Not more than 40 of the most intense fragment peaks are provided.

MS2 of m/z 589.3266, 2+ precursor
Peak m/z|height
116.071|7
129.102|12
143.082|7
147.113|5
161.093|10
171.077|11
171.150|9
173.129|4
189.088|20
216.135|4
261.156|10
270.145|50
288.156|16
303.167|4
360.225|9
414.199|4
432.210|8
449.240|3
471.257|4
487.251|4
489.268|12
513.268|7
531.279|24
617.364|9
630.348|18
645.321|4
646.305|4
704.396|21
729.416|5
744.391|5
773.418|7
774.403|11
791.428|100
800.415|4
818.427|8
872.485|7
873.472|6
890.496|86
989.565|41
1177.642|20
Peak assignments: y1 +K 147.11 | y2 +N 261.16 | y3 +V 360.23 | y4 +E 489.27 | y5 +K 617.36 | y6 +S 704.40 | y7 +S 791.43 | y8 +V 890.50 | y9 +V 989.57 | b2 +ST 189.09 | b3 +V 288.16 | b8 818.43 | y1-H2O 129.10 | y4-H2O 471.26 | y7-H2O 773.42 | y7-NH3 774.40 | y8-H2O 872.49 | y8-NH3 873.47 | b2-H2O 171.08 | b3-H2O 270.15 | b8-H2O 800.42 | a2 161.09 | parent 1177.64 | int(SK) 216.14 | int(SSK) 303.17 | int(SSKE) 432.21
Top candidate: STVVSSKEVNK [99%]
Chemical formula: C49H88N14O19
Theoretical neutral mass: 1176.6350 Da
Matched intensity: 82%
Bonds covered: 9 of 10
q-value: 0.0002
From protein: Signal recognition particle 14 kDa protein (SRP14, P37108)
Neutral mass: 1176.639 Da

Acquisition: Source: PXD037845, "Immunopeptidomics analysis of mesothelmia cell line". The sample material stems from Homo sapiens. No enzymatic digestion preceded the measurement of these peptides. What were the spectra measured on? Orbitrap Fusion.